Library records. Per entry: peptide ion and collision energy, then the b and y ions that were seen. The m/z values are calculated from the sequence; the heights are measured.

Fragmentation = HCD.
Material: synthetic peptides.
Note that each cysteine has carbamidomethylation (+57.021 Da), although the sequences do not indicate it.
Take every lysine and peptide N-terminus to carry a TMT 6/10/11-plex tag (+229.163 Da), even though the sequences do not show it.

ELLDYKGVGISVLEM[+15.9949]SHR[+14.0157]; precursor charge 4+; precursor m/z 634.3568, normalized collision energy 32
BEGIN PEAKS
163.6004|20 (y2(2+))
189.1346|110 (y1)
207.1164|10 (y3(2+))
280.6341|60 (y4(2+))
326.1935|70 (y2)
330.1675|10 (y8(3+))
345.1554|80 (y5(2+))
359.2128|30 (b1)
401.6974|280 (y6(2+))
413.2256|180 (y3)
451.2317|90 (y7(2+))
472.2969|80 (b2)
494.7477|130 (y8(2+))
551.2897|20 (y9(2+))
560.2609|250 (y4)
579.8004|20 (y10(2+))
585.3809|50 (b3)
610.8682|360 (b6(2+))
612.3397|60 (y14(3+))
639.3789|730 (b7(2+))
688.9131|540 (b8(2+))
689.3035|470 (y5)
700.4079|200 (b4)
717.4238|1000 (b9(2+))
773.9659|390 (b10(2+))
782.7642|10 (b17(3+))
802.3876|400 (y6)
817.4819|620 (b11(2+))
836.4743|10 (y13(2+))
867.0161|430 (b12(2+))
901.4560|70 (y7)
923.5582|90 (b13(2+))
988.4880|110 (y8)
1158.5936|30 (y10)
END PEAKS

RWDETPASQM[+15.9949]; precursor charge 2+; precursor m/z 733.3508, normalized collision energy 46
BEGIN PEAKS
166.0532|776 (y1)
386.2713|431 (b1)
459.2375|224 (b5(2+))
507.7639|207 (b6(2+))
543.2825|207 (b7(2+))
572.3506|138 (b2)
687.3776|1000 (b3)
816.4202|379 (b4)
917.4678|121 (b5)
1085.5577|103 (b7)
END PEAKS

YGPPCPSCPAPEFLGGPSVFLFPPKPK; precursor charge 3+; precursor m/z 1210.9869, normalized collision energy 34
BEGIN PEAKS
376.2757|110 (y1)
393.2336|50 (b1)
415.7968|20 (y3(2+))
450.2550|60 (b2)
464.3232|40 (y4(2+))
473.3285|270 (y2)
512.8496|390 (y5(2+))
547.3077|20 (b3)
586.3838|80 (y6(2+))
716.4600|20 (y8(2+))
804.3912|250 (b5)
830.5864|70 (y3)
927.6392|170 (y4)
988.4760|70 (b7)
1024.6919|1000 (y5)
1148.5066|250 (b8)
1171.7604|170 (y6)
1284.8444|60 (y7)
1316.5964|380 (b10)
1431.9128|90 (y8)
1542.6919|60 (b12)
1689.7603|50 (b13)
1802.8444|70 (b14)
1859.8658|30 (b15)
1916.8872|50 (b16)
END PEAKS

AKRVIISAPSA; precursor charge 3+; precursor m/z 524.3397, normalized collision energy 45
BEGIN PEAKS
177.0870|170 (y2)
274.1397|350 (y3)
301.2073|40 (b1)
329.7362|30 (b2(2+))
407.7868|200 (b3(2+))
457.3210|140 (b4(2+))
513.8630|320 (b5(2+))
570.4051|300 (b6(2+))
613.9211|1000 (b7(2+))
649.4396|220 (b8(2+))
697.9660|10 (b9(2+))
1026.7188|30 (b5)
END PEAKS

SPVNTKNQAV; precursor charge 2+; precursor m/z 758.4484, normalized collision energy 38
BEGIN PEAKS
317.2022|1000 (b1)
513.3234|140 (b3)
543.3396|130 (b6(2+))
600.3509|370 (y9(2+))
627.3663|130 (b4)
664.3903|550 (b8(2+))
699.9089|350 (b9(2+))
728.4140|90 (b5)
788.4828|130 (y5)
889.5305|120 (y6)
1003.5734|220 (y7)
1102.6418|40 (y8)
1199.7148|550 (b7)
END PEAKS

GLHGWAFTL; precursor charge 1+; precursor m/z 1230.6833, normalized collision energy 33
BEGIN PEAKS
287.1917|240 (b1)
400.2757|710 (b2)
537.3347|1000 (b3)
594.3561|930 (b4)
780.4354|880 (b5)
831.4148|240 (y7)
851.4725|960 (b6)
998.5410|500 (b7)
1099.5886|160 (b8)
END PEAKS

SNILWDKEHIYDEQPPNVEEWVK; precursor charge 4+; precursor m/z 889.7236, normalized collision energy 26
BEGIN PEAKS
376.2757|244 (y1)
475.3441|221 (y2)
527.9645|23 (b9(3+))
620.0136|12 (b11(3+))
658.3560|58 (b12(3+))
661.4235|174 (y3)
663.8664|1000 (y9(2+))
701.3701|58 (b13(3+))
722.9136|35 (b8(2+))
744.0563|395 (b14(3+))
776.4072|116 (b15(3+))
790.4661|140 (y4)
791.4431|81 (b9(2+))
808.7582|12 (b16(3+))
846.7725|140 (b17(3+))
847.9852|58 (b10(2+))
879.7953|221 (b18(3+))
919.5087|128 (y5)
922.8095|128 (b19(3+))
929.5168|35 (b11(2+))
958.5195|23 (b6)
965.8237|233 (b20(3+))
987.0303|81 (b12(2+))
1027.8501|35 (b21(3+))
1051.5516|81 (b13(2+))
1060.8729|23 (b22(3+))
1115.5808|686 (b14(2+))
1164.1073|12 (b15(2+))
1229.6727|70 (y8)
1326.7255|47 (y9)
1383.7106|12 (b19(2+))
END PEAKS

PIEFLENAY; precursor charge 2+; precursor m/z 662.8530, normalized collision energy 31
BEGIN PEAKS
182.0812|210 (y1)
253.1183|110 (y2)
440.3070|100 (b2)
569.3496|450 (b3)
716.4180|1000 (b4)
829.5021|750 (b5)
958.5447|720 (b6)
1072.5876|220 (b7)
1143.6248|80 (b8)
END PEAKS

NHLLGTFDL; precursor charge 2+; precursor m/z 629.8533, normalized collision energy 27
BEGIN PEAKS
132.1019|20 (y1)
247.1288|80 (y2)
354.2237|100 (b4(2+))
382.7345|100 (b5(2+))
394.1973|80 (y3)
433.2583|290 (b6(2+))
481.2720|90 (b2)
495.2449|30 (y4)
506.7925|80 (b7(2+))
552.2664|50 (y5)
564.3060|1000 (b8(2+))
594.3561|210 (b3)
665.3505|60 (y6)
707.4402|270 (b4)
764.4617|70 (b5)
778.4345|10 (y7)
865.5093|100 (b6)
1127.6046|20 (b8)
END PEAKS

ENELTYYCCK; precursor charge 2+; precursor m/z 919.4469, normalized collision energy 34
BEGIN PEAKS
359.2128|620 (b1)
376.2757|390 (y1)
473.2557|350 (b2)
536.3064|410 (y2)
602.2983|1000 (b3)
696.3370|680 (y3)
715.3824|640 (b4)
816.4301|590 (b5)
859.4004|680 (y4)
979.4934|430 (b6)
1022.4637|520 (y5)
1123.5114|540 (y6)
1142.5568|280 (b7)
1236.5955|310 (y7)
1302.5874|110 (b8)
1365.6381|120 (y8)
1462.6180|60 (b9)
1479.6809|200 (y9)
END PEAKS

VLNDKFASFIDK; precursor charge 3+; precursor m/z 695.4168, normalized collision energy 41
BEGIN PEAKS
329.2386|570 (b1)
376.2757|1000 (y1)
442.3227|250 (b2)
491.3027|310 (y2)
514.8289|200 (b5(2+))
556.3656|130 (b3)
588.3631|180 (b6(2+))
604.3867|240 (y3)
623.8817|190 (b7(2+))
667.3976|280 (b8(2+))
671.3926|700 (b4)
707.4290|310 (y8(2+))
740.9318|160 (b9(2+))
751.4551|190 (y4)
764.9424|40 (y9(2+))
797.4739|70 (b10(2+))
821.9639|70 (y10(2+))
838.4872|290 (y5)
854.9874|160 (b11(2+))
878.5059|160 (y11(2+))
909.5243|210 (y6)
1028.6505|40 (b5)
1056.5928|170 (y7)
1246.7560|30 (b7)
END PEAKS

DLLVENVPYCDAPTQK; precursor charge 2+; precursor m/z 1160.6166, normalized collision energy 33
BEGIN PEAKS
345.1971|400 (b1)
376.2757|270 (y1)
458.2812|540 (b2)
504.3343|120 (y2)
571.3653|930 (b3)
605.3820|40 (y3)
670.4337|560 (b4)
702.4348|810 (y4)
773.4719|610 (y5)
799.4763|500 (b5)
888.4988|60 (y6)
913.5192|1000 (b6)
1012.5876|650 (b7)
1048.5294|130 (y7)
1211.5928|60 (y8)
1308.6455|780 (y9)
1547.7614|40 (b11)
END PEAKS

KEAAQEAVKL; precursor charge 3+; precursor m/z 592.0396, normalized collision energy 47
BEGIN PEAKS
132.1019|10 (y1)
294.2177|160 (b1(2+))
294.7177|50 (y3(2+))
358.7390|990 (b2(2+))
394.2575|530 (b3(2+))
394.7576|200 (y5(2+))
429.7761|380 (b4(2+))
489.3598|680 (y2)
493.8054|770 (b5(2+))
494.3055|320 (y7(2+))
558.3267|1000 (b6(2+))
587.4281|190 (b1)
588.4282|320 (y3)
593.8452|400 (b7(2+))
594.3453|220 (y9(2+))
643.3795|60 (b8(2+))
659.4653|260 (y4)
716.4707|230 (b2)
787.5078|150 (b3)
788.5079|200 (y5)
858.5449|140 (b4)
916.5665|40 (y6)
986.6035|120 (b5)
987.6036|80 (y7)
1058.6407|30 (y8)
1115.6461|130 (b6)
1186.6832|70 (b7)
1187.6833|70 (y9)
END PEAKS